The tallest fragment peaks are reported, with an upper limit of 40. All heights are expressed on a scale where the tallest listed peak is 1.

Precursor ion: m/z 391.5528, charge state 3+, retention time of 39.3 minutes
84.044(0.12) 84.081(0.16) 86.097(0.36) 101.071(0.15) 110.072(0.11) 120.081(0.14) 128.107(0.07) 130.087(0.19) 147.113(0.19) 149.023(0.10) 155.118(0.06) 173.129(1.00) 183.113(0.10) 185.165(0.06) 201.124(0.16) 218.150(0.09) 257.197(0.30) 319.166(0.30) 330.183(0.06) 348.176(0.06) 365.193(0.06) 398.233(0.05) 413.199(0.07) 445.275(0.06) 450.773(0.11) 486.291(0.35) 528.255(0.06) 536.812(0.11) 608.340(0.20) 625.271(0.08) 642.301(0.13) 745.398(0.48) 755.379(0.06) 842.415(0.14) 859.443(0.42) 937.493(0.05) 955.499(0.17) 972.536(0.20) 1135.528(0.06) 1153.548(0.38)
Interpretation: TVINHYNLAK (near certain, 99%)
Modifications: none | Monoisotopic mass: 1171.6350 Da | Error: +1.4 ppm | Matched intensity: 58% | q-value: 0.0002 | Source protein: Neuronal vesicle trafficking-associated protein 1 (NSG1, P42857) | Taxon: Homo sapiens | Order not shown by the fragments: T1-V2
Ion assignments:
84.044(0.12)(unknown) 84.081(0.16)(immonium K-NH3) 86.097(0.36)(immonium L/I) 101.071(0.15)(unknown) 110.072(0.11)(immonium H) 120.081(0.14)(unknown) 128.107(0.07)(unknown) 130.087(0.19)(y1-NH3) 147.113(0.19)(y1) 149.023(0.10)(unknown) 155.118(0.06)(unknown) 173.129(1.00)(a2) 183.113(0.10)(b2-H2O) 185.165(0.06)(unknown) 201.124(0.16)(b2) 218.150(0.09)(y2) 257.197(0.30)(unknown) 319.166(0.30)(unknown) 330.183(0.06)(unknown) 348.176(0.06)(unknown) 365.193(0.06)(internal INH) 398.233(0.05)(unknown) 413.199(0.07)(b7-NH3^2+) 445.275(0.06)(y4) 450.773(0.11)(unknown) 486.291(0.35)(unknown) 528.255(0.06)(internal INHY) 536.812(0.11)(unknown) 608.340(0.20)(y5) 625.271(0.08)(unknown) 642.301(0.13)(unknown) 745.398(0.48)(y6) 755.379(0.06)(unknown) 842.415(0.14)(b7) 859.443(0.42)(y7) 937.493(0.05)(b8-H2O) 955.499(0.17)(b8) 972.536(0.20)(unknown) 1135.528(0.06)(unknown) 1153.548(0.38)(unknown)

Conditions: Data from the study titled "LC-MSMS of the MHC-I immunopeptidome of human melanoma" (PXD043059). Source species: Homo sapiens. Conditions of this sample: extract: MHC class I immunoprecipitated peptides. The peptides under study were measured in the absence of a protease digestion step. Spectra were acquired on orbitrap.